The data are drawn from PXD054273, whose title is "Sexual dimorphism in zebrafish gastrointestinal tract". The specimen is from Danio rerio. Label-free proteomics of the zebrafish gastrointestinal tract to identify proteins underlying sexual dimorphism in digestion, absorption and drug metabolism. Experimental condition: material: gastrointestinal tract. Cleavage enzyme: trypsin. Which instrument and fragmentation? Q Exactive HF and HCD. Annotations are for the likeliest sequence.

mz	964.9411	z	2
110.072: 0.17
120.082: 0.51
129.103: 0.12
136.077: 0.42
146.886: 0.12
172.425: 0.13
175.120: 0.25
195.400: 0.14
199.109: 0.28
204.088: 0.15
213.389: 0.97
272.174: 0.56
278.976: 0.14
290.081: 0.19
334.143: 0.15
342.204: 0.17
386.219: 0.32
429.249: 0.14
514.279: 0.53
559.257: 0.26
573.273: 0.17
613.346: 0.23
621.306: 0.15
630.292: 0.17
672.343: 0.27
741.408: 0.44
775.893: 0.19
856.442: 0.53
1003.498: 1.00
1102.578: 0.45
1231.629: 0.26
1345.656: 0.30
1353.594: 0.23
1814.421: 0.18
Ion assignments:
  120.08 F immonium
  136.08 Y immonium
  175.12 y(1)
  272.17 y(2)
  334.14 FGE internal
  386.22 y(3)
  514.28 y(4)
  613.35 y(5)
  741.41 y(6)
  856.44 y(7)
  1003.50 y(8)
  1102.58 y(9)
  1231.63 y(10)
  1345.66 y(11)
Putative peptide: YSFGENEVFDQVQNPR 0.99
Elemental formula: C85H121N23O29; Monoisotopic mass: 1927.8701 Da; Error: -1.2 ppm; Explained intensity: 58%; Taxon: Danio rerio; Termini: one end was not made by the enzyme